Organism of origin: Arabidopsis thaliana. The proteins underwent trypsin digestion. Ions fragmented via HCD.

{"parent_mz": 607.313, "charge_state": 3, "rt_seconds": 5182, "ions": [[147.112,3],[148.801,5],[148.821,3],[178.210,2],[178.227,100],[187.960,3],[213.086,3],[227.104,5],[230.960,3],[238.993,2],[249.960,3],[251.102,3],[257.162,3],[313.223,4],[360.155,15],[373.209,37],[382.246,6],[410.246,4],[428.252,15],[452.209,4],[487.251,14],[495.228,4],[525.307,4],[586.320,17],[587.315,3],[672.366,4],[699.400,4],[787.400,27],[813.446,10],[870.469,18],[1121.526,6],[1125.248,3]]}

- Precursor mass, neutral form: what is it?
  Computed: 1818.917 Da. Method: (m/z − 1.00728) × 3.

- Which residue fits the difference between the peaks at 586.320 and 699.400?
  With a residue mass of 113.084, leucine or isoleucine (L/I) matches the gap of 113.080.

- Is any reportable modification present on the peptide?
  No.

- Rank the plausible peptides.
  KLADPFDYGGGLVNPEK 0.99

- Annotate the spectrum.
  y1 = 147.112 | DP internal = 213.086 | PE internal = 227.104 | b3 = 313.223 | DPF internal = 360.155 | y3 = 373.209 | b4 = 428.252 | y4 = 487.251 | b5 = 525.307 | y5 = 586.320 | b6 = 672.366 | y6 = 699.400 | b7 = 787.400 | y8 = 813.446 | y9 = 870.469 | b11 = 1121.526

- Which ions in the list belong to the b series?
  b3, b4, b5, b6, b7 and b11.

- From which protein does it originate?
  Subtilisin-like protease SBT3.6 (SBT3.6, Q8L7I2), residues 607 to 623; the same sequence is also encoded elsewhere (other genes: 14).

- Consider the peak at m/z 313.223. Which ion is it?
  m/z 313.223 represents b3, namely the first 3 residues (KLA), charge 1+.